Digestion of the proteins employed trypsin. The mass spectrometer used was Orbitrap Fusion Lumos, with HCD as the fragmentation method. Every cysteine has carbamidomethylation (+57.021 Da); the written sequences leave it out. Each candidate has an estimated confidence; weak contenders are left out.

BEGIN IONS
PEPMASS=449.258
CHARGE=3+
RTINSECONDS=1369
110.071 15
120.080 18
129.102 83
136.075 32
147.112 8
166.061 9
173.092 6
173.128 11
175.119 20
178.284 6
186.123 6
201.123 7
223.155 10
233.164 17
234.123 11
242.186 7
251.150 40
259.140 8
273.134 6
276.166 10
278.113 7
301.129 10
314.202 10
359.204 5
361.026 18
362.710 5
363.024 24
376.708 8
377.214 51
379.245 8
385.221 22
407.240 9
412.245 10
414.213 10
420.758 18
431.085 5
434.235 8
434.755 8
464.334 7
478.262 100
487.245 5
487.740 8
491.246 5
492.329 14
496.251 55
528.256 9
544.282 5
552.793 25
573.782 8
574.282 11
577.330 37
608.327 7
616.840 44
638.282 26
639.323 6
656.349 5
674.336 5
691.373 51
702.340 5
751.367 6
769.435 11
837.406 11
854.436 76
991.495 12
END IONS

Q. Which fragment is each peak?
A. {"175.119": "y1", "276.166": "y2", "377.214": "y3", "478.262": "y4", "577.330": "y5", "691.373": "y6", "854.436": "y7", "991.495": "y8", "496.251": "y8^2", "552.793": "y9^2", "616.840": "y10^2", "242.186": "b2", "492.329": "b4", "769.435": "b6", "385.221": "b6^2", "434.755": "b7^2", "259.140": "y2-17", "359.204": "y3-18", "837.406": "y7-17", "487.245": "y8-18^2", "487.740": "y8-17^2", "544.282": "y9-17^2", "608.327": "y10-17^2", "376.708": "b6-17^2", "464.334": "a4", "173.128": "internal VT-28", "201.123": "internal VT", "223.155": "internal LH-28", "251.150": "internal LH", "273.134": "internal HY-28", "278.113": "internal YN", "301.129": "internal HY", "379.245": "internal KLH", "414.213": "internal LHY", "528.256": "internal LHYN", "110.071": "Imm-H", "136.075": "Imm-Y"}

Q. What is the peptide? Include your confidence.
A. {"LKLHYNVTTTR": "near certain"}

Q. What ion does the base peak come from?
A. m/z 478.262 is due to y4, that is, the last 4 residues (TTTR), charge 1+.